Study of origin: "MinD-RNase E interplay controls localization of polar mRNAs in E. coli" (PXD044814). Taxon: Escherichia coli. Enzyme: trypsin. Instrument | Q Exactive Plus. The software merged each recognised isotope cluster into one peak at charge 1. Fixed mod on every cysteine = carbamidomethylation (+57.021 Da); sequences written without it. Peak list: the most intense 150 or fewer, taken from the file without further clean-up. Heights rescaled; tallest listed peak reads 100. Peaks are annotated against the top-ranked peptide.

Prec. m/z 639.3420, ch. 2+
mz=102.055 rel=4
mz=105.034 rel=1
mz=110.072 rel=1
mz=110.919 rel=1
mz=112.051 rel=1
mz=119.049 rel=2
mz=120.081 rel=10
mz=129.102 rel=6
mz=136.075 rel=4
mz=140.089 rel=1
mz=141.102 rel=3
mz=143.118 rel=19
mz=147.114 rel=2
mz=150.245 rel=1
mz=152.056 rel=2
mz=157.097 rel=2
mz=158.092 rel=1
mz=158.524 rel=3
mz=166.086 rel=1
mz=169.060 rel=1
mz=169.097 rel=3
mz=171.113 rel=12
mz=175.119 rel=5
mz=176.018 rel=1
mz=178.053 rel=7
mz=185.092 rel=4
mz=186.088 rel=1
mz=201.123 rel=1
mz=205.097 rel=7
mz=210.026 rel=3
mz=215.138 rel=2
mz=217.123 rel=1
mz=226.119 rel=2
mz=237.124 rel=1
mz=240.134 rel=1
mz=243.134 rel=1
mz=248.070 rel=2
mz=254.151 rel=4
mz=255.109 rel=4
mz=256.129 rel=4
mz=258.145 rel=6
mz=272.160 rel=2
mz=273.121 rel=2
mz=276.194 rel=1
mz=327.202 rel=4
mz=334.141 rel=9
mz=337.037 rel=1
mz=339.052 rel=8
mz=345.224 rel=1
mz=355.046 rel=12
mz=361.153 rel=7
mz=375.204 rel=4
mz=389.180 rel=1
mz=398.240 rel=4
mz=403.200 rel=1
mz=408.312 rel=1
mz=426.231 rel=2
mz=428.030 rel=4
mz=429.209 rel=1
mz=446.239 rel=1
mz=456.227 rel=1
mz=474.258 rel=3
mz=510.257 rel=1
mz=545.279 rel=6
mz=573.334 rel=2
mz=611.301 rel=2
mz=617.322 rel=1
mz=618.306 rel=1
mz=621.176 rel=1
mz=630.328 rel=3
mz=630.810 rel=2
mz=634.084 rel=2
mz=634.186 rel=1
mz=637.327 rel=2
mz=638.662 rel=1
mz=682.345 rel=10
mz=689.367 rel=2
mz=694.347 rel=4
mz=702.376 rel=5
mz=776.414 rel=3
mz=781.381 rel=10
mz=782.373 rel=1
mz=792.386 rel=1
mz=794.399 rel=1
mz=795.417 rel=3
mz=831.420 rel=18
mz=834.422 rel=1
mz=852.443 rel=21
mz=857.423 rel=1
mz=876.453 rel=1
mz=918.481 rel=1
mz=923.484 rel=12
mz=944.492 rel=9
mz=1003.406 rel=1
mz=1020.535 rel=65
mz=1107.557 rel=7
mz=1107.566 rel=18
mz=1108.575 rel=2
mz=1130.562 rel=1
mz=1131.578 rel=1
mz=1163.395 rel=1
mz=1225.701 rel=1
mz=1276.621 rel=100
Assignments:
- immonium E, 102.055
- immonium F, 120.081
- y(1)-H2O+, 129.102
- a(2)+, 143.118
- y(1)+, 147.114
- b(2)+, 171.113
- internal-PAG, 226.119
- b(3)-H2O+, 240.134
- internal-SPA, 256.129
- b(3)+, 258.145
- a(5)+, 398.240
- b(5)+, 426.231
- y(4)+, 510.257
- y(11)-H2O++, 545.279
- y(5)+, 611.301
- parent-H2O++, 630.328
- y(6)+, 682.345
- y(7)+, 795.417
- y(8)-H2O+, 834.422
- y(8)+, 852.443
- y(9)+, 923.484
- y(10)+, 1020.535
- y(11)+, 1107.566
- y(11)+ M+1, 1108.575
- b(12)+, 1131.578
Proposed peptide: GISPAGLATSFEK, probability 99%
Modifications: none | Chemical formula: C57H92N14O19 | Theoretical neutral mass: 1276.6663 Da | Precursor error: +2.4 ppm | Share of listed intensity explained: 41% | Backbone bonds with an ion: 9 of 12 | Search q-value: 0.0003 | Protein match: Metalloprotease LoiP (loiP, P25894) | Position in protein: 204-216 | Residues the ladder does not order: G1-I2, S10-E12